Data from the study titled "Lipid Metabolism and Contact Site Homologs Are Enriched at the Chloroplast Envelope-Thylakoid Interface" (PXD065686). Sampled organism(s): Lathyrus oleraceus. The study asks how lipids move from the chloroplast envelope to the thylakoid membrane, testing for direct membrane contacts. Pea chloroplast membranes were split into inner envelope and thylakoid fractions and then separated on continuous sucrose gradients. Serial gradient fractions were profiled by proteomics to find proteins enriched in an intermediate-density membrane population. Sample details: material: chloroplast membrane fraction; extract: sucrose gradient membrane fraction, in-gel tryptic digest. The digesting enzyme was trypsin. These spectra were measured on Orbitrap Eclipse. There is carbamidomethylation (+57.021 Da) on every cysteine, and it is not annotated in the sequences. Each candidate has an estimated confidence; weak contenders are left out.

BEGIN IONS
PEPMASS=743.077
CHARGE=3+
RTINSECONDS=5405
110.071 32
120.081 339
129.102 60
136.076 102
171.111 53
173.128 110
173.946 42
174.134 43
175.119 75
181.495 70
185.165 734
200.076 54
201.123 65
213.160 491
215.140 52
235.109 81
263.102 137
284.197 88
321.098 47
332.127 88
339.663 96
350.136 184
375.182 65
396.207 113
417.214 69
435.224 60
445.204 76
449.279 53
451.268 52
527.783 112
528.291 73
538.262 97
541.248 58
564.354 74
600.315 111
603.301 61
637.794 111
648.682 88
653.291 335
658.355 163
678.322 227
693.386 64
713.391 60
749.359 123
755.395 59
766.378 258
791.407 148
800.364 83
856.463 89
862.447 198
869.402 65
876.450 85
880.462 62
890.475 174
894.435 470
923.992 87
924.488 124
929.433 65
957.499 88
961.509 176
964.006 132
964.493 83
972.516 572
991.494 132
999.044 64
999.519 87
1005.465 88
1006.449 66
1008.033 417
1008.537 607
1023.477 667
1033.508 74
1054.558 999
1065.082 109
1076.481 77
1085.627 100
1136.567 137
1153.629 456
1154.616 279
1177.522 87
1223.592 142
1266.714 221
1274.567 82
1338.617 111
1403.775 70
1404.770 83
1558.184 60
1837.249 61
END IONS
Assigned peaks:
mz,ion
175.119,y1 +R
451.268,y3 +LY
564.354,y4 +L
693.386,y5 +E
856.463,y6 +Y
957.499,y7 +T
1054.558,y8 +P
527.783,y8++
1153.629,y9 +V
1266.714,y10 +I
1403.775,y11 +H
880.462,y14++ +LEN
923.992,y15++ +S
972.516,y16++ +P
648.682,y16+++
1008.033,y17++ +A
213.160,b2 +VL
284.197,b3 +A
961.509,b9
964.006,y16-NH3++
999.044,y17-H2O++
999.519,y17-NH3++
185.165,a2
678.322,internal PSLENH
110.071,imm(H)
136.076,imm(Y)
924.488,y15++ iso1
1008.537,y17++ iso1
1404.770,y11 iso1
Assignment: VLAPSLENHIVPTYELLYR, 99%
Mods: none
Calculated monoisotopic mass: 2226.2049 Da
Explained intensity: 48%
Bonds covered: 14 of 18
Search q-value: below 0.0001
Source protein: mTERF protein (KIW84_030751, A0A9D4XPB4)
Residues the ladder does not order: V1-L2, L6-N8, L17-Y18